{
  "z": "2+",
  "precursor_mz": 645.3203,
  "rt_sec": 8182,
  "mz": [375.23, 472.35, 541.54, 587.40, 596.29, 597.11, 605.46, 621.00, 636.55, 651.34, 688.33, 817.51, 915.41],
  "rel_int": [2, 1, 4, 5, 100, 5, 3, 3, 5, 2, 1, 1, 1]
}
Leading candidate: (+229.16)-LES(+79.97)FESLR (99%)
Modifications: a TMT 6/10/11-plex tag on the N-terminus and phosphorylation on S3
Chemical formula: C51[13C]4H90N12[15N]O20P
Monoisotopic mass: 1288.6267 Da
Error: -0.5 ppm
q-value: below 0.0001
Source protein: Rho guanine nucleotide exchange factor 2 (Arhgef2, Q60875)
Location: 644-651
Taxon: Mus musculus
Labelled peaks: 375.23 y3, 472.35 b2, 915.41 b5, 541.54 b3-98, 688.33 b4-98, 817.51 b5-98, 596.29 p-98(2+), 636.55 p-18(2+)

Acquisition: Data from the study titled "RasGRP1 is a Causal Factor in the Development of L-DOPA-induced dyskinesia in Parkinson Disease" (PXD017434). Taxon: Mus musculus. Experimental condition: material: striatum; treatment: L-DOPA; extract: phosphopeptide enrichment (Fe-NTA). The proteins were cleaved with trypsin. Acquired on Orbitrap Fusion with CID. MS2 resolution: low (0.5 m/z tolerance).